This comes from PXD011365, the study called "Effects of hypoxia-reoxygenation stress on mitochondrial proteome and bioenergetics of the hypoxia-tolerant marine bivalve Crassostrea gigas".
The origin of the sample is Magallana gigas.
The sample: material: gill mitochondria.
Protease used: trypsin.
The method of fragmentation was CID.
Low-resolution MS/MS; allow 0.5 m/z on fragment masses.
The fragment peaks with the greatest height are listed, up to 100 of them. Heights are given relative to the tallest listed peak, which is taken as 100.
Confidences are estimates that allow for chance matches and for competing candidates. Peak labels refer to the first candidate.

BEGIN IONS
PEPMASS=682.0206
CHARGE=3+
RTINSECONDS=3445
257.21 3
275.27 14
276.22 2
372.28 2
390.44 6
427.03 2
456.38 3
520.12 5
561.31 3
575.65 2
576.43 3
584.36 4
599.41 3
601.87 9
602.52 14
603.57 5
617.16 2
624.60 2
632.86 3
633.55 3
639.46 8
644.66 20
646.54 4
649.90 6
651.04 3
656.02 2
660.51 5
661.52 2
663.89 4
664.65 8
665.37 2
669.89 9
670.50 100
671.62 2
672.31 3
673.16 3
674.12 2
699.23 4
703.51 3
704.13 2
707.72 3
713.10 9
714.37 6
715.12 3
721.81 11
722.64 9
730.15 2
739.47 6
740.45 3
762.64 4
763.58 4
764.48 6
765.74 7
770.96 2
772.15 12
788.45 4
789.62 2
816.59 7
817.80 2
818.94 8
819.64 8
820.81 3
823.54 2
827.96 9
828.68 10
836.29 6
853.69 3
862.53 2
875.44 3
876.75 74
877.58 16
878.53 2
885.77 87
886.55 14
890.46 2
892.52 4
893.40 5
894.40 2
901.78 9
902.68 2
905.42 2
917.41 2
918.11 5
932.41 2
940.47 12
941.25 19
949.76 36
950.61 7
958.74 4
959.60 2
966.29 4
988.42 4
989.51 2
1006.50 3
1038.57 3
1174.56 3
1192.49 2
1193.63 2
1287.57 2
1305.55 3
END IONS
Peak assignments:
275.27 → y2 +KK
602.52 → y5 +PDD
739.47 → y6 +H
1038.57 → y9 +GEL
576.43 → y10^2+ +I
632.86 → y11^2+ +L
772.15 → y13^2+ +DY
901.78 → y15^2+ +MK
893.40 → b7
1006.50 → b8 +I
1192.49 → b10 +GE
721.81 → b12^2+ +LH
827.96 → b14^2+ +PD
885.77 → b15^2+ +D
949.76 → b16^2+ +K
584.36 → y5-H2O
875.44 → b7-H2O
644.66 → b11-H2O^2+
713.10 → b12-H2O^2+
876.75 → b15-H2O^2+
940.47 → b16-H2O^2+
603.57 → y5 13C
740.45 → y6 13C
894.40 → b7 13C
1193.63 → b10 13C
Peptide: ELMKDYLIGELHPDDKK, probability 0.99
Mods: none
Chemical formula: C91H146N22O29S
Precursor error: +2.6 ppm
Backbone bonds with an ion: 11 of 16
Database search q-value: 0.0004
Precursor neutral mass: 2043.040 Da
Residues whose order the peaks leave open: E1-L2, M3-K4, D5-Y6, G9-E10, P13-D14